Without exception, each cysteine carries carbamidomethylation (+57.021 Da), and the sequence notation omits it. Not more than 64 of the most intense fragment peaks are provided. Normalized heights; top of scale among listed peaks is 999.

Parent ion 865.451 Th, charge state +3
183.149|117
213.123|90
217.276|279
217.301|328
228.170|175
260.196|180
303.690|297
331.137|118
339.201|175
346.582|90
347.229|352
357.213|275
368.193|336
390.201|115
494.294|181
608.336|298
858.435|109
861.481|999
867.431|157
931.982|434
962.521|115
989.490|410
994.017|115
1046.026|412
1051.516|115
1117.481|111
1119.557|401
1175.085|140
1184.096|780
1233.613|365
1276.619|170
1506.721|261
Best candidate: KVEFLDTTLRDGEQTPGVNFSIK
Confidence in the match: confident, 99%
Modifications: none
Intensity explained: 77%
Protein's organism: Streptococcus mutans
Assigned peaks: y2 (260.196), y3 (347.229), y4 (494.294), y5 (608.336), y8 (861.481), y9 (962.521), y17++ (931.982), y18++ (989.490), y19++ (1046.026), y20++ (1119.557), y21++ (1184.096), y22++ (1233.613), b2 (228.170), b3 (357.213), b15++ (867.431), b18++ (994.017), y21-H2O++ (1175.085), b3-H2O (339.201), b15-H2O++ (858.435), int(PGVN) (368.193), int(EFL) (390.201)

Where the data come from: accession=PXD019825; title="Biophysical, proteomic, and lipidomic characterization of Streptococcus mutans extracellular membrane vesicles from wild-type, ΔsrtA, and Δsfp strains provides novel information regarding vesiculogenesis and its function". Sample origin: Streptococcus mutans serotype C. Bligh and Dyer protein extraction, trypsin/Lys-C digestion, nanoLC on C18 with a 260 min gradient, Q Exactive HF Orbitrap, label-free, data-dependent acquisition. Peptides were generated by digestion with trypsin. Spectra from Q Exactive HF.